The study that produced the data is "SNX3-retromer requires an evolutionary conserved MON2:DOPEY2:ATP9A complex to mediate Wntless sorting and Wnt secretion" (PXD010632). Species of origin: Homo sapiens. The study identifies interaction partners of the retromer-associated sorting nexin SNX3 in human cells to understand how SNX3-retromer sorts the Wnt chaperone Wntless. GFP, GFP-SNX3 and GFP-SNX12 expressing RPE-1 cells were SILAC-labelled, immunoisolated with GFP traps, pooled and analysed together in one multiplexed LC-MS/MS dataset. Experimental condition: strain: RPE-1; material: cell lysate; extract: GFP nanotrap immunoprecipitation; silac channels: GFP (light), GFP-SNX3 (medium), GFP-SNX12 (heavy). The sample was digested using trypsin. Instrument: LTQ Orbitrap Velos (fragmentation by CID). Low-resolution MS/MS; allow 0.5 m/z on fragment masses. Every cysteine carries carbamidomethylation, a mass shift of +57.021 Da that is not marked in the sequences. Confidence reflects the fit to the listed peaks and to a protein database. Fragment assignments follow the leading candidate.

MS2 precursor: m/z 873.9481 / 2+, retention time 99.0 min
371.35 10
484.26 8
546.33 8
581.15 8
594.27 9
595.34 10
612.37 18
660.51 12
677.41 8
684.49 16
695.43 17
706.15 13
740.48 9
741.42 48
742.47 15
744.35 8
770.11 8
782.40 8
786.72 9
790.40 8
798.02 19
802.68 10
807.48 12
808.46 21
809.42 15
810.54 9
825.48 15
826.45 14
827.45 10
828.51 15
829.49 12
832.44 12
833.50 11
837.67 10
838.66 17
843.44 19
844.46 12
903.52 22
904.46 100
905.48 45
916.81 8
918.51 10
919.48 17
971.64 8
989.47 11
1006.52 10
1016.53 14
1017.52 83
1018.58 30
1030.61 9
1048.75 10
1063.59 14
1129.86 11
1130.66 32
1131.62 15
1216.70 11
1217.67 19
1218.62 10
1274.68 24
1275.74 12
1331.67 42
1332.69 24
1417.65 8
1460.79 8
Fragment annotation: 371.35 = y3, 484.26 = y4, 594.27 = y5-H2O, 595.34 = y5-NH3, 612.37 = y5, 741.42 = y6, 742.47 = y6 iso1, 825.48 = b9-H2O, 843.44 = b9, 844.46 = b9 iso1, 904.46 = y7, 905.48 = y7 iso1, 989.47 = b10-NH3, 1006.52 = b10, 1017.52 = y8, 1018.58 = y8 iso1, 1130.66 = y9, 1131.62 = y9 iso1, 1217.67 = y10, 1218.62 = y10 iso1, 1274.68 = y11, 1275.74 = y11 iso1, 1331.67 = y12, 1332.69 = y12 iso1, 1460.79 = y13
Possible identities:
* TANEGGSLLYEQLGYK[Label:2H(4)] (near certain, 99%)
PTMs: a SILAC label on K16 | Chemical formula: C77H115[2H]4N19O27 | Error: +2.4 ppm | Bond coverage: 11 of 15 | Protein match: Sodium-coupled neutral amino acid symporter 2 (SLC38A2, Q96QD8) | Location: 125-140 | Taxon: Homo sapiens | Measured neutral mass: 1745.882 Da | Residues the ladder does not order: T1-N3, G14-K16